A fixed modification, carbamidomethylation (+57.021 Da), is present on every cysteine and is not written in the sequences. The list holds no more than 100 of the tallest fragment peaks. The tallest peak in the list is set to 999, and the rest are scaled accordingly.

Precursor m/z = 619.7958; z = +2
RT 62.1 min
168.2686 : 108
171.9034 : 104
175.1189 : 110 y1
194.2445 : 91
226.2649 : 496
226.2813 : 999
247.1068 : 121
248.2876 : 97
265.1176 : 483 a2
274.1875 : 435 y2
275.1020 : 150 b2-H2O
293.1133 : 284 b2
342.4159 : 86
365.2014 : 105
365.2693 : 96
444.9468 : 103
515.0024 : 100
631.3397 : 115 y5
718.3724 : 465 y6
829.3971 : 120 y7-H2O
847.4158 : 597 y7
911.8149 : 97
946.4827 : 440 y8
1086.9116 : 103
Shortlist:
1. EYVESELN(+0.98)VR (confidence 0.99)
Modified residues: deamidation on N8
Molecular formula: C53H83N13O21
Calculated mass: 1237.5826 Da
Precursor error: -4.5 ppm
Backbone bonds with an ion: 6 of 9
Protein's organism: Chlamydomonas reinhardtii
Observed mass: 1237.577 Da

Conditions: Organisms in this study: Synechocystis sp. PCC 6803 and Chlamydomonas reinhardtii. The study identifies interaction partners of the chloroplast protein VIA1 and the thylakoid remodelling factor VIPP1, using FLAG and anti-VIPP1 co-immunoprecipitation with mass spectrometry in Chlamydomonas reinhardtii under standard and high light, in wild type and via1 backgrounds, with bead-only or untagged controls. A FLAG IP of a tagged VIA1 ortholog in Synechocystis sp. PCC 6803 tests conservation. Sample details: extract: co-immunoprecipitation eluate, in-gel trypsin digest. Protein cleavage by trypsin. Peptide fragmentation: HCD.